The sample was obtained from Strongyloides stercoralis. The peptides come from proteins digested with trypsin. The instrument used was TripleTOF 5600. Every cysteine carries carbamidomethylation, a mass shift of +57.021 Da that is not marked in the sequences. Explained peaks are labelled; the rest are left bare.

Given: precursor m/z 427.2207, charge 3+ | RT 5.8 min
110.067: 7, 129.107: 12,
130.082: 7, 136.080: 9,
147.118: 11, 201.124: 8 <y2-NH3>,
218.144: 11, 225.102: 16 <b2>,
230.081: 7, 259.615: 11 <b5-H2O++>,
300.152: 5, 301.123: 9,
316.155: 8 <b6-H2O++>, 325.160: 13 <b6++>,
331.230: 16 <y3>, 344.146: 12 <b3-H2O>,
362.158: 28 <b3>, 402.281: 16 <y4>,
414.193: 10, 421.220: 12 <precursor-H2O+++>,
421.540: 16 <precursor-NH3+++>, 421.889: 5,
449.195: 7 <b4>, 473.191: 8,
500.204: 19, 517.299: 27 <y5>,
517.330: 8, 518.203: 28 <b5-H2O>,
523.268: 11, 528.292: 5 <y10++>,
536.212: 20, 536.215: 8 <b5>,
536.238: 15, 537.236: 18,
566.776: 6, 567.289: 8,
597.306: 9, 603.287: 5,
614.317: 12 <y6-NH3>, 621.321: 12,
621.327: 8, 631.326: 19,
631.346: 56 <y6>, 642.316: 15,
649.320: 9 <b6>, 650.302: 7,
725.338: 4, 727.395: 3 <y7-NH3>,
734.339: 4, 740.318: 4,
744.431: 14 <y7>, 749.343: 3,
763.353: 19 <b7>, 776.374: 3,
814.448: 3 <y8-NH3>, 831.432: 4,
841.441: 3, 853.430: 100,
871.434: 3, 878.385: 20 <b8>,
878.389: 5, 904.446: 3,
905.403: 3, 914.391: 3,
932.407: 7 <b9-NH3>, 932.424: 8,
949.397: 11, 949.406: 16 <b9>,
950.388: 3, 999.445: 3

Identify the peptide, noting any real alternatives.
1. SHHSSLNDALAK	firm, 99%

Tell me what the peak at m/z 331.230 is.
The peak at m/z 331.230 is assigned to y3, which represents the last 3 residues (LAK), charge 1+.

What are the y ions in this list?
y3, y4, y5, y6, y7 and y10.

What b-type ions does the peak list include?
b2, b3, b4, b5, b6, b7, b8 and b9.